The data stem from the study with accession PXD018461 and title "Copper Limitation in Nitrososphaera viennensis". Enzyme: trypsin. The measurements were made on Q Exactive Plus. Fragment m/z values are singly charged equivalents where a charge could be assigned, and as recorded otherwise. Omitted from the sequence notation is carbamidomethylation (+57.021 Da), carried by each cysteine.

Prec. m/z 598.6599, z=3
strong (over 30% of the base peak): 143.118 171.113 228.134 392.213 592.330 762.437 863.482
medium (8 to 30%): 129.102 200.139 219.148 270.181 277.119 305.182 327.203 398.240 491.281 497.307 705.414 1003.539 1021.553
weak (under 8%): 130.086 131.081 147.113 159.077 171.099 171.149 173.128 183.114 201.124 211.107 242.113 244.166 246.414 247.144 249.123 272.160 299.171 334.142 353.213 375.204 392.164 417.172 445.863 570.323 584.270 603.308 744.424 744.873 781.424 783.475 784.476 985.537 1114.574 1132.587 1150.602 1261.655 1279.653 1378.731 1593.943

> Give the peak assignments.
y1-H2O+ = 129.102, y1-NH3+ = 130.086, int GT-CO = 131.081, a2+ = 143.118, y1+ = 147.113, int GT = 159.077, b2+ = 171.113, int TV-CO = 173.128, int TV-H2O = 183.114, int VQ-CO = 200.139, int TV = 201.124, int VF-CO = 219.148, int VQ = 228.134, int VF = 247.144, int FE-CO = 249.123, b3+ = 270.181, int TGL = 272.160, int FE = 277.119, y3+ = 305.182, int VVQ = 327.203, int FEG = 334.142, y7++ = 353.213, int QVF = 375.204, y4+ = 392.213, b4+ = 398.240, y5+ = 491.281, b5+ = 497.307, y6+ = 592.330, y7+ = 705.414, y8-H2O+ = 744.424, y8+ = 762.437, y9+ = 863.482, y11-H2O+ = 1003.539, y11+ = 1021.553, y12-H2O+ = 1132.587, y12+ = 1150.602, y13-H2O+ = 1279.653, y14-H2O+ = 1378.731

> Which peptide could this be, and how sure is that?
AVVQVFEGTTGLTVSGTK, confident

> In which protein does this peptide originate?
A-type ATP synthase subunit B (atpB, A0A060HSU8), residues 57 to 74.

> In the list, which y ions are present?
y1, y3, y4, y5, y6, y7, y8, y9, y11 and y12.

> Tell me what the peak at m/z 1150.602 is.
The ion at m/z 1150.602 is y12+, corresponding to the last 12 residues (EGTTGLTVSGTK), charge 1+.